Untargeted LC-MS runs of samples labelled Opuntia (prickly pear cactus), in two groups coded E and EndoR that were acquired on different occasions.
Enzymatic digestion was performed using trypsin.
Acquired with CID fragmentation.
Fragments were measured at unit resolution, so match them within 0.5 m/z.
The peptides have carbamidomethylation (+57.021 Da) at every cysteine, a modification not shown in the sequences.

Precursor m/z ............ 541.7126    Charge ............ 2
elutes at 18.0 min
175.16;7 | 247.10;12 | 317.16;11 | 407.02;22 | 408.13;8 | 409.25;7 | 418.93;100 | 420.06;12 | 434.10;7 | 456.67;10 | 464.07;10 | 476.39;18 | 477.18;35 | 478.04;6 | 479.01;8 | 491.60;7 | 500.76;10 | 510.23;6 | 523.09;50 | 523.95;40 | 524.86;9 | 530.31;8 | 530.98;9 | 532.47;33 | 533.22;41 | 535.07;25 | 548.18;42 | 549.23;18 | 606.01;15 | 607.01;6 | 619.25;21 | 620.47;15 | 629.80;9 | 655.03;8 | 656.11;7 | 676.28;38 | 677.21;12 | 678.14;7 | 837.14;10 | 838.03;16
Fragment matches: y1 = 175.16, b2 = 247.10, y3 = 317.16, b3 = 407.02, b3 isotope = 408.13, y8^2 = 418.93, b4 = 464.07, y9^2 = 476.39, y4 = 477.18, y4 isotope = 478.04, precursor-18^2 = 532.47, b5 = 535.07, y5 = 548.18, y5 isotope = 549.23, b6 = 606.01, b6 isotope = 607.01, y6 = 619.25, y7 = 676.28, y7 isotope = 677.21, b8 = 837.14
Candidate sequences:
1) MDCGAACAAR, 99%
Modifications: only the fixed ones; Molecular formula: C39H67N15O15S3; Precursor error: +0.3 ppm; Explained intensity: 61%; Backbone bonds with an ion: 9 of 9; Precursor neutral mass: 1081.411 Da